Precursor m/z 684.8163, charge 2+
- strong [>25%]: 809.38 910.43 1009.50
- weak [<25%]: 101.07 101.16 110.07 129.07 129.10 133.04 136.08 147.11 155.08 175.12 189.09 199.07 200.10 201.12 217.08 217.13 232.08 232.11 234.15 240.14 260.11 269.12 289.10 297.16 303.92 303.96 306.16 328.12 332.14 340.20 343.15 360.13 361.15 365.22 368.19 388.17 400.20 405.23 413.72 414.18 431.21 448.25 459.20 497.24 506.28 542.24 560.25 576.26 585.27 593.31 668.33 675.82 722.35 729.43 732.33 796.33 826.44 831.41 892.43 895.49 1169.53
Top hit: AGAC[Carbamidomethyl]VTSESTVMR, 99%
Modifications: carbamidomethylation on C4; Formula: C53H93N17O21S2; Calculated mass: 1367.6173 Da; Bond coverage: 11 of 12; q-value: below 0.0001; Organism: Mus musculus; Neutral mass: 1367.618 Da; Order not fixed by the main ion series: A1-G2
Peak assignments: 101.07 = a2 | 129.07 = b2 | 133.04 = Imm-C(cam) | 175.12 = y1 | 189.09 = internal-TS | 199.07 = internal-SE-18 | 200.10 = b3 | 201.12 = internal-VT | 217.08 = internal-SE | 232.08 = internal-AC[Carbamidomethyl] | 232.11 = internal-C[Carbamidomethyl]V-28 | 260.11 = internal-C[Carbamidomethyl]V | 289.10 = internal-GAC[Carbamidomethyl] | 306.16 = y2 | 332.14 = a4 | 360.13 = b4 | 388.17 = internal-GAC[Carbamidomethyl]V | 405.23 = y3 | 431.21 = a5 | 459.20 = b5 | 506.28 = y4 | 542.24 = b6-18 | 560.25 = b6 | 576.26 = y10-18^2+ | 585.27 = y10^2+ | 593.31 = y5 | 675.82 = parent-18^2+ | 722.35 = y6 | 809.38 = y7 | 910.43 = y8 | 1009.50 = y9 | 1169.53 = y10

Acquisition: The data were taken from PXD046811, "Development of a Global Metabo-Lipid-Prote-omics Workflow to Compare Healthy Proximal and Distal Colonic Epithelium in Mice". The analysed material came from Mus musculus. The sample: genotype: wild type; health: healthy. Cleaved with trypsin. Run on Q Exactive HF-X, fragmented with HCD.